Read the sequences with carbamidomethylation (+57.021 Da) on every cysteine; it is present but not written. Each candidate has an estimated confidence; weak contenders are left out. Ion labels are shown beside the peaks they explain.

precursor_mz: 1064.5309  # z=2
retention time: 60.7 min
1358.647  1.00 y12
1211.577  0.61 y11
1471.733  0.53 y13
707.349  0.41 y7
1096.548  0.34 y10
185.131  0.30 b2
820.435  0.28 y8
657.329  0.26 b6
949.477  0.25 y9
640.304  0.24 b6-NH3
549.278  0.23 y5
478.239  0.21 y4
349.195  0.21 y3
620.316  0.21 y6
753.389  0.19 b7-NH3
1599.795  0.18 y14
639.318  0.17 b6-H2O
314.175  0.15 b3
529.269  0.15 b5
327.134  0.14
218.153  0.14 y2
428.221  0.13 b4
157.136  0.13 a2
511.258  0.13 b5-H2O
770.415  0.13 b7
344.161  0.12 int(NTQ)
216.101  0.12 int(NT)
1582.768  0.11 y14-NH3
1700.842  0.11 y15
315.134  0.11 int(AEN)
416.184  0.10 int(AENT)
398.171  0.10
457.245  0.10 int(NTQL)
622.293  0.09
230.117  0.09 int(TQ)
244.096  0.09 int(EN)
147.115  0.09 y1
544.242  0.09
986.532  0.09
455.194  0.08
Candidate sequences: {"IAENTQLFDFELSAAEMAK": 0.99}
Formula: C94H146N22O32S | Monoisotopic mass: 2127.0194 Da | Precursor error: +13.1 ppm | Intensity explained: 93% | Bond coverage: 17 of 18 | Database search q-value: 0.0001 | Observed mass: 2127.047 Da

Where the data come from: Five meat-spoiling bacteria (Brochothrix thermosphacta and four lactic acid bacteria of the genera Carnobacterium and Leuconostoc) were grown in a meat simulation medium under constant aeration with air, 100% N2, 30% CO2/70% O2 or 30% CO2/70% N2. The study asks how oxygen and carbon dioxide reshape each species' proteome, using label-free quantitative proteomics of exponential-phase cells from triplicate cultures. The sample: material: bacterial cells; medium: meat simulation medium; time: exponential growth phase. The protease here was trypsin. Instrument: Q Exactive HF-X (fragmentation by HCD).